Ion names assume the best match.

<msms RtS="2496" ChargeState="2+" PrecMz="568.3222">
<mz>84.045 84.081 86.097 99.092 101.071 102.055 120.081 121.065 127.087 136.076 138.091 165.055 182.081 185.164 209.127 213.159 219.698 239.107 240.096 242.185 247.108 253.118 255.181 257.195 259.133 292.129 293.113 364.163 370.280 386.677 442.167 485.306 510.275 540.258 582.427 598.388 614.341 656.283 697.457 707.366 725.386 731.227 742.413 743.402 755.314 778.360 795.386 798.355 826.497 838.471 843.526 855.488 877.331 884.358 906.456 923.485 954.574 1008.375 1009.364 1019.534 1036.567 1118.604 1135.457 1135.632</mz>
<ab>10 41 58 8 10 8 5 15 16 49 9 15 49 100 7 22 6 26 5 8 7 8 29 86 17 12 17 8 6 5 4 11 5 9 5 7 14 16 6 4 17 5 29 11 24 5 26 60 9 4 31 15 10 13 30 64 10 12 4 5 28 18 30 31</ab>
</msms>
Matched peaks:
y1	182.081
y6	795.386
y7	923.485
y8	1036.567
b2	213.159
b5	582.427
b6	697.457
b7	826.497
b8	954.574
y2-H2O	292.129
y2-NH3	293.113
y6-NH3	778.360
y7-NH3	906.456
y8-NH3	1019.534
y8-NH3^2+	510.275
a2	185.164
parent	1135.632
int. LKK	370.280
int. KKLD	485.306
Imm-E-H2O	84.045
Imm-K-NH3	84.081
Imm-L/I	86.097
Imm-Q	101.071
Imm-E	102.055
Imm-Y	136.076
Peptide: VLKKLDEQY
Conf.: 99%
PTMs: none
Explained intensity: 50%
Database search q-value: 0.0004
Protein match: Prefoldin subunit 3 (VBP1, P61758)
Location: 49-57
Residues the ladder does not order: K4-L5

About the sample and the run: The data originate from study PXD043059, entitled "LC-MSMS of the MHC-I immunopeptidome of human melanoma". Source species: Homo sapiens. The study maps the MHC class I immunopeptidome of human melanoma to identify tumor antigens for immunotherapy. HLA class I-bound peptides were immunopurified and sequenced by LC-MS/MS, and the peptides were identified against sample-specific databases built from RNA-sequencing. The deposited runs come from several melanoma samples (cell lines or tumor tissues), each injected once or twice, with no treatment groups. Recorded for this sample: extract: MHC class I immunoprecipitated peptides. The experiment did not involve protease digestion of the sample. Mass spectrometer: orbitrap.